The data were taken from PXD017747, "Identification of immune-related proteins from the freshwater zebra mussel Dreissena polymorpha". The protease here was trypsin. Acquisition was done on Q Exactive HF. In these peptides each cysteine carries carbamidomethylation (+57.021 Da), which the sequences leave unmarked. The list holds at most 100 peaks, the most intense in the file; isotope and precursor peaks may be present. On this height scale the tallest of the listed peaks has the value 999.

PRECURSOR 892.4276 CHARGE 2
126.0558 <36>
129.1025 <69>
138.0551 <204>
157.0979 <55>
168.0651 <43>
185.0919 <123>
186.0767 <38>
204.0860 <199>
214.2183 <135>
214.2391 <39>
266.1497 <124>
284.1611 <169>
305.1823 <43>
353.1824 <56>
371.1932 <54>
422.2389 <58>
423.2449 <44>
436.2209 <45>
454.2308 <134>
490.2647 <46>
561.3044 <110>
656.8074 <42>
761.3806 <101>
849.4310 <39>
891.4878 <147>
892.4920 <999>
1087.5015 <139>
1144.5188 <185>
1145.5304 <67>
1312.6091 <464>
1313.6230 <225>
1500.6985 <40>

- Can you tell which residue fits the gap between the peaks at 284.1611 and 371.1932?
  Gap 87.0321: serine (S), residue mass 87.0320.

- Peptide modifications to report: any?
  None to report.

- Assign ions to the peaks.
  305.1823 y3 +SAK; 490.2647 y5 +GQ; 561.3044 y6 +A; 761.3806 y8 +AE; 1087.5015 y12; 1144.5188 y13 +G; 1312.6091 y15 +PA; 656.8074 y15²⁺; 1500.6985 y17 +ST; 185.0919 b2 +SP; 284.1611 b3 +V; 371.1932 b4 +S; 129.1025 y1-H2O; 266.1497 b3-H2O; 353.1824 b4-H2O; 454.2308 b5-H2O; 157.0979 a2; 1145.5304 y13 13C; 1313.6230 y15 13C

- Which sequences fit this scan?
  {"SPVSTPAGPGGDAEAGQSAK": "99%"}

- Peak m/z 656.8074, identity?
  The ion y15²⁺ accounts for m/z 656.8074: the last 15 residues (PAGPGGDAEAGQSAK), charge 2+.